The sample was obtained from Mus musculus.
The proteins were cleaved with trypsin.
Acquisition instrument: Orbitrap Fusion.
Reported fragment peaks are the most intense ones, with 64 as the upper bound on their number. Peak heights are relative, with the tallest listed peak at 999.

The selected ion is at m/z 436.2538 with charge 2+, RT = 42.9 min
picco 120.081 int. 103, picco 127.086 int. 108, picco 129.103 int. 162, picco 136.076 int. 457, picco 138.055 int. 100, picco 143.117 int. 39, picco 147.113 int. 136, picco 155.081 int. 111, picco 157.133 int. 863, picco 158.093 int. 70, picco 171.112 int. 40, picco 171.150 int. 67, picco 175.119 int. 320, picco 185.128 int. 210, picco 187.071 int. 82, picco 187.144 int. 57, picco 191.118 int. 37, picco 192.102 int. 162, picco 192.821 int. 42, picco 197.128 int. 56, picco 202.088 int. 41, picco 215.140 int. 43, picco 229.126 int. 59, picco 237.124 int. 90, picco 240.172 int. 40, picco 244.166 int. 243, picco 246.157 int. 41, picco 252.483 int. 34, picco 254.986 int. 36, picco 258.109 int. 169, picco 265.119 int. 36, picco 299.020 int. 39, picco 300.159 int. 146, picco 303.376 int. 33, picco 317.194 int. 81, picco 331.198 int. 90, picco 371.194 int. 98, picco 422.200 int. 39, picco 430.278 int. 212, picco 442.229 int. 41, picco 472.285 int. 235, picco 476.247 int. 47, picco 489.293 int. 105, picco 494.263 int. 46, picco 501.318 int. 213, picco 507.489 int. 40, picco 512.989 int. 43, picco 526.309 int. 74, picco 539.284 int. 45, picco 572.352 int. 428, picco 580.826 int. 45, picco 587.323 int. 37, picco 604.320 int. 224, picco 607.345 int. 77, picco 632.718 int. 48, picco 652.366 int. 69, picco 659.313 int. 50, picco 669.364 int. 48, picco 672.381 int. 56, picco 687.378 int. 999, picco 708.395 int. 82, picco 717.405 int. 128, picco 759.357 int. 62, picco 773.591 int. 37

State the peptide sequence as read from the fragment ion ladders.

Given a precursor m/z of 436.2538 and a charge of 2+, the neutral mass equals 870.493 Da.

y series (read from the C-terminus; start 19.018, water plus a proton):
y1 175.119: +156.101 = R
y2 246.157: +71.038 = A
y3 317.194: +71.037 = A
y4 430.278: +113.084 = L/I
y5 501.318: +71.040 = A
y6 572.352: +71.034 = A
y7 687.378: +115.026 = D
What is left from the last y ion to MH+: 184.12 = a gap that could be A + L/I

The b-ion series, read from the N-terminus, with a start of 1.007 (one proton):
b2 185.128: +184.121 = a gap that could be A + L/I
b3 300.159: +115.031 = D
b4 371.194: +71.035 = A
b5 442.229: +71.035 = A

Reading, N- to C-terminus: [184.121 Da]DAALAAR (unresolved stretches are given as masses). Mass does not tell L from I, so L stands for either.

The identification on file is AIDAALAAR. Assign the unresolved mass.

AI weighs 184.121, for the gap of 184.121.
Total: 870.492 Da calculated, 870.493 Da from the precursor.

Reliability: almost certain
Marked peaks: 687.378 y7; 157.133 a2; 572.352 y6; 175.119 y1; 501.318 y5; 430.278 y4; 185.128 b2; 258.109 internal DAA; 300.159 b3; 371.194 b4; 187.071 internal DA; 317.194 y3; 158.093 y1-NH3; 229.126 y2-NH3; 669.364 y7-H2O; 442.229 b5; 246.157 y2